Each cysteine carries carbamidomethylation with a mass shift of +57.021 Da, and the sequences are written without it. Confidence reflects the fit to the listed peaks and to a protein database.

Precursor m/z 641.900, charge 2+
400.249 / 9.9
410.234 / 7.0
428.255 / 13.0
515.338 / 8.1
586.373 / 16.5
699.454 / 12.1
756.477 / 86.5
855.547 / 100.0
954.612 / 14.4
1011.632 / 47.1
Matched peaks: {"515.338": "y4", "586.373": "y5 +A", "699.454": "y6 +L", "756.477": "y7 +G", "855.547": "y8 +V", "954.612": "y9 +V", "1011.632": "y10 +G", "428.255": "b5", "410.234": "b5-H2O"}
Best hit: SALGVVGLALNLR, very strong, 99%
Mods: none
Monoisotopic mass: 1281.7769 Da
Bond coverage: 7 of 12
From protein: Photosystem II D2 protein (psbD, P56761)
Precursor neutral mass: 1281.785 Da
Cleavage: one end was not made by the enzyme

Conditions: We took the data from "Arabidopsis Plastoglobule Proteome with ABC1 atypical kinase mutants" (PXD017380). The origin of the sample is Arabidopsis thaliana. Conditions of this sample: strain: Col-0; time: 2.5 weeks growth; medium: soil, 16 hour photoperiod. Proteins were proteolysed with trypsin. The mass spectrometer used for acquisition was Q Exactive.